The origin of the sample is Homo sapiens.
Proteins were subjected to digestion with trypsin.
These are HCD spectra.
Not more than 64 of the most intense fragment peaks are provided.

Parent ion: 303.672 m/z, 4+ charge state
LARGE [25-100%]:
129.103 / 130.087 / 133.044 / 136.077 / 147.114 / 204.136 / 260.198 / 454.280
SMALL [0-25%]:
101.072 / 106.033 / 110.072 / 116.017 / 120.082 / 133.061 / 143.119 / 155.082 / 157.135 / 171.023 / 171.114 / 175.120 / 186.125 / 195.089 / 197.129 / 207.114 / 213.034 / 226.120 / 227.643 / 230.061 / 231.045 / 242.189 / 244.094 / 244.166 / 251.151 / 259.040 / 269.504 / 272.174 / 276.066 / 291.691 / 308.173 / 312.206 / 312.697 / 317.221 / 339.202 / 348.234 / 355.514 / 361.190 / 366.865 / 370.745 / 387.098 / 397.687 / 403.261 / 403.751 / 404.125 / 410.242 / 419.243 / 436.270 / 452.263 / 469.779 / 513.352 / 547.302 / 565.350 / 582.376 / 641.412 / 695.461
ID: IC[+57.0215]DQLKGHLK
Probability: 0.99
Other possibilities: none found
Modified residues: carbamidomethylation on C2
Formula: C52H90N16O15S
Monoisotopic mass: 1210.6492 Da
Protein's organism: Homo sapiens
Precursor neutral mass: 1210.659 Da
Order not shown by the fragments: D3-Q4, G7-H8
Identified fragments: 101.072 [Q immonium]; 110.072 [H immonium]; 129.103 [y1-H2O]; 130.087 [y1-NH3]; 133.044 [C(cam) immonium]; 147.114 [y1]; 227.643 [y4 2+]; 242.189 [y2-H2O]; 260.198 [y2]; 291.691 [y5 2+]; 308.173 [GHL internal]; 348.234 [y6 2+]; 366.865 [y9 3+]; 403.751 [y7-NH3 2+]; 404.125 [C[+57.0215]DQ internal]; 436.270 [y4-H2O]; 454.280 [y4]; 469.779 [y8 2+]; 565.350 [y5-NH3]; 582.376 [y5]; 695.461 [y6]